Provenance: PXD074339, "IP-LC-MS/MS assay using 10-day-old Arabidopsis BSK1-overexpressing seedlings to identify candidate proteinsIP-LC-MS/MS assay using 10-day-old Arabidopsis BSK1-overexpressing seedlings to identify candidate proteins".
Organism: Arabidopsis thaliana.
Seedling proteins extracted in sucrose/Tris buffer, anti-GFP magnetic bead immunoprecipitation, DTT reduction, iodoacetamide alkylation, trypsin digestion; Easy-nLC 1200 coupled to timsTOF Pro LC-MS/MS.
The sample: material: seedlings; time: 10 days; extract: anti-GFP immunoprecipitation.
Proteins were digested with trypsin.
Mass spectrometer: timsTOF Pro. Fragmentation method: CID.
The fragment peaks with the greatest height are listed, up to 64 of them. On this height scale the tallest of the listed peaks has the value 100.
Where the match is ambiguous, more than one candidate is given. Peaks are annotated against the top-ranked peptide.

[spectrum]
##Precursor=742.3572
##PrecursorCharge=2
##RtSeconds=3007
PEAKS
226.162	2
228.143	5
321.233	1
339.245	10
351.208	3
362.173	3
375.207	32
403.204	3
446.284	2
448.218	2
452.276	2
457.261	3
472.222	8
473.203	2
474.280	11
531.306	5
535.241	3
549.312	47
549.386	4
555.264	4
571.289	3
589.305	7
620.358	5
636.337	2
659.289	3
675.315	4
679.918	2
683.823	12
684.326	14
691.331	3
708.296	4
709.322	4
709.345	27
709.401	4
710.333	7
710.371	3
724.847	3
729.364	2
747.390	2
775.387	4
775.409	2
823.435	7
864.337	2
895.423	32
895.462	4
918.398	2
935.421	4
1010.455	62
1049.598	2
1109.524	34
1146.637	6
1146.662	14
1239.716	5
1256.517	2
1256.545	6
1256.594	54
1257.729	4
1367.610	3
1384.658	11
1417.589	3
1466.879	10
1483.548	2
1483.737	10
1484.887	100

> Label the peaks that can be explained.
351.208  y3 +GFK
549.312  y5 +PT
709.345  y6 +C(+57.02)
895.423  y7 +W
448.218  y7++
1010.455  y8 +D
1109.524  y9 +V
555.264  y9++
1256.594  y10 +F
1384.658  y11 +Q
375.207  b3 +VQF
474.280  b4 +V
589.305  b5 +D
775.387  b6 +W
935.421  b7 +C(+57.02)
531.306  y5-H2O
691.331  y6-H2O
1367.610  y11-NH3
683.823  y11-H2O++
684.326  y11-NH3++
571.289  b5-H2O
918.398  b7-NH3
446.284  a4
747.390  a6
362.173  int(FVD)
403.204  int(PTGF)

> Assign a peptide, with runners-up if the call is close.
VQFVDWC(+57.02)PTGFK, 0.99

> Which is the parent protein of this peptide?
Tubulin alpha-5 chain (TUBA5, B9DHQ0), residues 341 to 352; the same sequence is also encoded elsewhere (other genes: 1).

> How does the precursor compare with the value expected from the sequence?
The error is +2.2 ppm, given a calculated m/z of 742.3556.

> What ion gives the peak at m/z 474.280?
You are looking at b4 at m/z 474.280, which corresponds to the first 4 residues (VQFV), charge 1+.

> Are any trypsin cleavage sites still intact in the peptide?
Count: 0.